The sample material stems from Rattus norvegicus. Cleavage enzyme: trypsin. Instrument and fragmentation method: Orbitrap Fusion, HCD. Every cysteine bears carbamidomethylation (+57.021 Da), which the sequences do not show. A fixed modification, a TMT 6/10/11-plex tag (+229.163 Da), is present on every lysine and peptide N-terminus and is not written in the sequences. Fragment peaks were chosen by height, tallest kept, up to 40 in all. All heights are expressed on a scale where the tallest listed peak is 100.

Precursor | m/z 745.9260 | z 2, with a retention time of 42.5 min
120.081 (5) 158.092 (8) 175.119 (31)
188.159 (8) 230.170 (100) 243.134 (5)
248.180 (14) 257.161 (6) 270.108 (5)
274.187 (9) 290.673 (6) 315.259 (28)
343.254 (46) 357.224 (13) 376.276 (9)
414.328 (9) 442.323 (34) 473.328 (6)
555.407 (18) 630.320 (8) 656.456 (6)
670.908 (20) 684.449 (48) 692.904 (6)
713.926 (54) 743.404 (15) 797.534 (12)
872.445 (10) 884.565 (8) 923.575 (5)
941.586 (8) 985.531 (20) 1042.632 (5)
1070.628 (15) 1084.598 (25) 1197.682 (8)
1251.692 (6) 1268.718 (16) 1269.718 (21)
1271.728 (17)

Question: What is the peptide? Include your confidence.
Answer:
1. LVLELSGEM(ox)VR (99%)

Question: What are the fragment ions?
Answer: 158.092 y1-NH3, 175.119 y1, 230.170 tag ion, 243.134 LE internal, 257.161 y2-NH3, 274.187 y2, 315.259 a1, 343.254 b1, 357.224 y3-CH4SO, 414.328 a2, 442.323 b2, 555.407 b3, 630.320 y6-CH4SO, 656.456 a4, 684.449 b4, 713.926 precursor-CH4SO^2, 743.404 y7-CH4SO, 797.534 b5, 872.445 y8-CH4SO, 884.565 b6, 923.575 b7-H2O, 941.586 b7, 985.531 y9-CH4SO, 1042.632 a8, 1070.628 b8, 1084.598 y10-CH4SO

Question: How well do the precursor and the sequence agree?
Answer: The theoretical m/z is 745.9261, which gives an error of -0.2 ppm.

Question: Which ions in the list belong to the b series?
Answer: b1, b2, b3, b4, b5, b6, b7 and b8.

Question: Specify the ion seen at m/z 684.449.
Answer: At m/z 684.449: b4, corresponding to the first 4 residues (LVLE), charge 1+.

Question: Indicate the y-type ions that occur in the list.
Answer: y1 and y2.